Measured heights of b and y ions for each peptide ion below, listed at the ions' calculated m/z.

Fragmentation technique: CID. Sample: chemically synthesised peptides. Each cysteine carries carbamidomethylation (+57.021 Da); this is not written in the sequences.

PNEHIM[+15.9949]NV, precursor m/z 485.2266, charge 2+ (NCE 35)
[212.103, 3] = b2
[232.129, 10] = y2
[315.157, 2] = y5²⁺
[341.146, 4] = b3
[369.666, 10] = b6²⁺
[379.165, 30] = y3
[379.679, 6] = y6²⁺
[426.687, 100] = b7²⁺
[436.700, 8] = y7²⁺
[478.204, 13] = b4
[492.249, 3] = y4
[591.289, 31] = b5
[629.308, 5] = y5
[738.324, 23] = b6
[758.350, 3] = y6
[852.367, 3] = b7
[872.393, 3] = y7

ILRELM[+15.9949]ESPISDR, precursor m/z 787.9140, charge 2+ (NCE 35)
[290.146, 2] = y2
[377.178, 6] = y3
[383.277, 11] = b3
[402.198, 1] = y7²⁺
[451.244, 2] = b7²⁺
[475.716, 1] = y8²⁺
[512.319, 10] = b4
[543.287, 4] = b9²⁺
[587.315, 20] = y5
[596.779, 2] = y10²⁺
[599.829, 3] = b10²⁺
[625.403, 9] = b5
[643.345, 6] = b11²⁺
[674.347, 100] = y6
[731.372, 6] = y12²⁺
[772.439, 21] = b6
[803.389, 12] = y7
[901.481, 47] = b7
[950.425, 12] = y8
[988.513, 17] = b8
[1063.509, 13] = y9
[1192.551, 15] = y10
[1198.650, 14] = b10
[1285.682, 5] = b11
[1400.709, 71] = b12

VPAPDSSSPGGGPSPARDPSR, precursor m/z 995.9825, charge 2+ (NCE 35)
[359.204, 55] = y3
[474.231, 2] = y4
[480.245, 2] = b5
[625.815, 2] = y13²⁺
[669.331, 1] = y14²⁺
[741.341, 3] = b8
[756.363, 96] = y16²⁺
[798.422, 2] = y7
[813.877, 3] = y17²⁺
[816.884, 2] = b18²⁺
[862.403, 16] = y18²⁺
[897.922, 24] = y19²⁺
[946.448, 4] = y20²⁺
[952.437, 4] = b11
[982.506, 1] = y9
[1153.571, 25] = y12
[1250.624, 4] = y13
[1511.720, 3] = y16
[1517.734, 3] = b17
[1632.761, 100] = b18
[1816.846, 1] = b20

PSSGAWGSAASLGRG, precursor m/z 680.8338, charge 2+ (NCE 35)
[272.124, 3] = b3
[289.162, 3] = y3
[316.180, 1] = y7²⁺
[329.146, 1] = b4
[359.696, 2] = y8²⁺
[400.183, 5] = b5
[402.246, 8] = y4
[481.246, 4] = y10²⁺
[489.278, 15] = y5
[545.275, 4] = y12²⁺
[560.315, 12] = y6
[586.262, 14] = b6
[588.791, 12] = y13²⁺
[631.352, 23] = y7
[632.307, 100] = y14²⁺
[643.283, 37] = b7
[718.384, 12] = y8
[775.406, 50] = y9
[801.353, 1] = b9
[872.390, 6] = b10
[961.485, 37] = y10
[1032.522, 4] = y11
[1072.506, 3] = b12
[1089.544, 6] = y12
[1176.576, 11] = y13
[1263.608, 4] = y14

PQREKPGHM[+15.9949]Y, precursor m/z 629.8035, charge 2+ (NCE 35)
[329.117, 9] = y2
[382.220, 8] = b3
[397.219, 2] = b7²⁺
[466.175, 60] = y3
[511.262, 11] = b4
[517.248, 4] = y8²⁺
[523.197, 2] = y4
[539.267, 47] = b9²⁺
[581.277, 12] = y9²⁺
[620.250, 100] = y5
[639.357, 93] = b5
[736.410, 1] = b6
[748.345, 11] = y6
[793.432, 4] = b7
[877.387, 2] = y7
[930.490, 20] = b8
[1033.488, 3] = y8